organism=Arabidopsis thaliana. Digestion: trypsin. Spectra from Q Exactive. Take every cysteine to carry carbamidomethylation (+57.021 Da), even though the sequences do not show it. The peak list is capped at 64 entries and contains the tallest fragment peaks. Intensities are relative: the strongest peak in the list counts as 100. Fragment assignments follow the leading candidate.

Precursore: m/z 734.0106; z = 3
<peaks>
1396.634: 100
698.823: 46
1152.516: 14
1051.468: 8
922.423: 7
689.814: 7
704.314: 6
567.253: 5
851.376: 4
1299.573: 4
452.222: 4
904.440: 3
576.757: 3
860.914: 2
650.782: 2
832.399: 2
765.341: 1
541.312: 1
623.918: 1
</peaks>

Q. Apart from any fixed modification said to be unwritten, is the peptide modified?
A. No, nothing to report.

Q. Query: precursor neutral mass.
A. It comes to 2199.010 Da, via (m/z − 1.00728) × 3.

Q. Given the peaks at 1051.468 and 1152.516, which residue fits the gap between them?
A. The gap comes to 101.048. The residue that fits is threonine (T), residue mass 101.048.

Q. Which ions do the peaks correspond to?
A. 452.222 y3 +YNR | 567.253 y4 +D | 704.314 y5 +H | 851.376 y6 +F | 922.423 y7 +A | 1051.468 y8 +E | 1152.516 y9 +T | 576.757 y9++ | 1299.573 y10 +F | 1396.634 y11 +P | 698.823 y11++ | 832.399 y14++ +GPI | 860.914 y15++ +G | 904.440 y16++ +S | 689.814 y11-H2O++

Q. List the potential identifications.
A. GFSTSGGPIPFTEAFHDYNR, probability 99%